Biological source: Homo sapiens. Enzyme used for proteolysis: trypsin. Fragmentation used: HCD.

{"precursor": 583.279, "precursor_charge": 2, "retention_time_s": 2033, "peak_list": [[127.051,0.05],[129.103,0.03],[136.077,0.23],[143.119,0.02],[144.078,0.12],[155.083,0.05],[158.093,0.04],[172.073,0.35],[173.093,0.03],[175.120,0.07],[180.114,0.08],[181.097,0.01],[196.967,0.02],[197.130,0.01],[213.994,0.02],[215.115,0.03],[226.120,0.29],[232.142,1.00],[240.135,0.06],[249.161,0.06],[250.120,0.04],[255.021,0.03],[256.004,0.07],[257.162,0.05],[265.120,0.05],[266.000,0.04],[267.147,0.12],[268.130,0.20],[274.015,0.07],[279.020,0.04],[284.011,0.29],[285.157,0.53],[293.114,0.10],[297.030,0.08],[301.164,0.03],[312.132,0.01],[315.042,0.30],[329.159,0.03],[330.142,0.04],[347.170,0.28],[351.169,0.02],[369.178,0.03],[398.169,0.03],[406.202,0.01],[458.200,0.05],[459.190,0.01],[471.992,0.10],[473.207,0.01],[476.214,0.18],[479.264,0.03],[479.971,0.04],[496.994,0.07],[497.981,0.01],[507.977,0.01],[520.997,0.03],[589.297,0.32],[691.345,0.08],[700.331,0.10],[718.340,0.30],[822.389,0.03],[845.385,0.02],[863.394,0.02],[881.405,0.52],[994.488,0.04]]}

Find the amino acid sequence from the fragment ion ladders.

Precursor (2+) at m/z 583.279: neutral mass 1164.543 Da.

y ladder (C-terminus first), start = water + proton (19.018):
y1 175.120: +156.102 = R
y2 232.142: +57.022 = G
y3 347.170: +115.028 = perhaps D
y4 476.214: +129.044 = E
y5 589.297: +113.083 = L/I
y6 718.340: +129.043 = E
y7 881.405: +163.065 = Y
y8 994.488: +113.083 = L/I
What remains between the final y ion and the whole peptide (MH+)? 171.06 = a gap (could be G + N, in either order)

b-ion series, N-terminus onward, starting at 1.007 (a proton):
b2 172.073: +171.066 = a gap (could be G + N, in either order)
b3 285.157: +113.084 = L/I

These steps get as far as {171.066}LYELE{115.028}GR, leaving the gaps open. L = Leu or Ile.

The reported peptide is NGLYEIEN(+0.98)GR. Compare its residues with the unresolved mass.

The gap of 171.066 is NG, calculated 171.064.
The gap of 115.028 is N(+0.98), calculated 115.027.
The peptide's calculated mass is 1164.541 Da.

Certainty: 99%
Assigned peaks: 136.08 is imm Y | 144.08 is a2 | 158.09 is y1-NH3 | 172.07 is b2 | 175.12 is y1 | 215.12 is y2-NH3 | 232.14 is y2 | 257.16 is a3 | 265.12 is int(YE-CO) | 267.15 is b3-H2O | 268.13 is b3-NH3 | 285.16 is b3 | 293.11 is int(YE) | 329.16 is y3-H2O | 330.14 is y3-NH3 | 347.17 is y3 | 406.20 is int(LYE) | 458.20 is y4-H2O | 459.19 is y4-NH3 | 476.21 is y4 | 589.30 is y5 | 700.33 is y6-H2O | 718.34 is y6 | 863.39 is y7-H2O | 881.41 is y7 | 994.49 is y8